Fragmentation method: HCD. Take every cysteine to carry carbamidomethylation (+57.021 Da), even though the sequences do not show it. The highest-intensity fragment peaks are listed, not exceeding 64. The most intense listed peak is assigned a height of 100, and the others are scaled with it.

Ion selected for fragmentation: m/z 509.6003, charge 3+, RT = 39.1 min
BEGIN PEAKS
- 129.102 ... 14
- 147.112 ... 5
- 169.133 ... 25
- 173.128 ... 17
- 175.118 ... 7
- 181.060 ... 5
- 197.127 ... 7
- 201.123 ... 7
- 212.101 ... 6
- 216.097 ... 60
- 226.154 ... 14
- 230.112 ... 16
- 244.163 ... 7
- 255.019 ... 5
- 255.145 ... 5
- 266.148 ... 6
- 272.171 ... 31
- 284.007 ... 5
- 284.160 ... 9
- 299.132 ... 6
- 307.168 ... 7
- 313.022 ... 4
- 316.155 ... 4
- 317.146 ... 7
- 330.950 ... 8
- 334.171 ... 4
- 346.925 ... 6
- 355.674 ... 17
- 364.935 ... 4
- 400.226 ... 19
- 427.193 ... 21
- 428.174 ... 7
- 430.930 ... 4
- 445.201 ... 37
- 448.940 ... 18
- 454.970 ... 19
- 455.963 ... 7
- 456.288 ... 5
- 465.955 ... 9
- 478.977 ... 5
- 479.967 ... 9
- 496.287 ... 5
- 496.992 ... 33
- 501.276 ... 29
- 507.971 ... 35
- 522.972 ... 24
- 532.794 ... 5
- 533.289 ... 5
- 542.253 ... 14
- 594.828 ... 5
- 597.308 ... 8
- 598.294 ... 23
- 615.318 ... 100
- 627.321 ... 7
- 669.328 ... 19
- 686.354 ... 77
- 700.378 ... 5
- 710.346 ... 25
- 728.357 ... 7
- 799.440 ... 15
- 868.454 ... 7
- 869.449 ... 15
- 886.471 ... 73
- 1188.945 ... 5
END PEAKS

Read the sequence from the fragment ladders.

The neutral mass is 1525.779 Da for the 3+ precursor at m/z 509.6003.

y series (read from the C-terminus; start 19.018, water plus a proton):
y1 175.118: +156.100 = R
y2 272.171: +97.053 = P
y3 400.226: +128.055 = Q
y4 501.276: +101.050 = T
y5 615.318: +114.042 = N
y6 686.354: +71.036 = A
y7 799.440: +113.086 = L/I
y8 886.471: +87.031 = S
Gap between the last y ion and the whole peptide (MH+): 640.32 = a stretch of undetermined residues

b series from the N-terminal end, starting value H+ (1.007):
b2 216.097: +215.090 = a gap that fits N + T, or Q + S (order open)
b3 317.146: +101.049 = T
b4 445.201: +128.055 = Q
b5 542.253: +97.052 = P
b7 728.357: +186.104 = a gap that fits S + V (order open)

Given the precursor mass, the b ion at 542.253 and the y ion at 886.471 break bonds that are 99.07 apart: V

What the steps support is [215.090]TQPVSLANTQPR; they leave the rest open. I and L are not distinguished.

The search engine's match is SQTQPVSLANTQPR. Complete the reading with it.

- SQ: calculated 215.091, observed 215.090
Calculated mass 1525.785 Da; observed 1525.779 Da.

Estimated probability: 99%
Fragment matches: y1 (175.118); y2 (272.171); y3 (400.226); y4 (501.276); y5 (615.318); y6 (686.354); y7 (799.440); y8 (886.471); b2 (216.097); b3 (317.146); b4 (445.201); b5 (542.253); b7 (728.357); y2-NH3 (255.145); y5-H2O (597.308); y5-NH3 (598.294); y6-NH3 (669.328); y8-H2O (868.454); y8-NH3 (869.449); y10-H2O^2 (532.794); y10-NH3^2 (533.289); b3-H2O (299.132); b4-H2O (427.193); b4-NH3 (428.174); b7-H2O (710.346); int(PV-CO) (169.133); int(SL-CO) (173.128); int(PV) (197.127); int(SL) (201.123); int(QT-H2O) (212.101); int(QT) (230.112); int(PVS-H2O) (266.148); int(PVS) (284.160)